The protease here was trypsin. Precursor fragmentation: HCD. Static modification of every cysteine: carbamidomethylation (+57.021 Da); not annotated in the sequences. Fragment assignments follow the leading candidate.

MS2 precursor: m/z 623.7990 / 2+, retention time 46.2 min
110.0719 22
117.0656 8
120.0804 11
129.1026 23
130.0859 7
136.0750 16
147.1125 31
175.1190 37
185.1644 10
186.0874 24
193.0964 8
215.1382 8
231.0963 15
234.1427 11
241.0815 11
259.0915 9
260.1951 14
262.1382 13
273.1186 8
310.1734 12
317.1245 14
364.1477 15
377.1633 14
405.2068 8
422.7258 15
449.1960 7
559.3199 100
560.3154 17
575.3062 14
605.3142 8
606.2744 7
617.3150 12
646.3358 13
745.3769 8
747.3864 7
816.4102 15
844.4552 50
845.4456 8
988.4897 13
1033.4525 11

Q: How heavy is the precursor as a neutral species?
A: The calculation (m/z − 1.00728) × 2 returns 1245.583 Da.

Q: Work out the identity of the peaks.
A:
- y1, 175.1190
- a2, 231.0963
- b2-H2O, 241.0815
- b2, 259.0915
- y3, 405.2068
- y8^2, 422.7258
- y5, 575.3062
- y6, 646.3358
- y7, 747.3864
- y8, 844.4552
- y10, 988.4897

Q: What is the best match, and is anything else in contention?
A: {"EEGSPTAGITER": "confident, 99%"}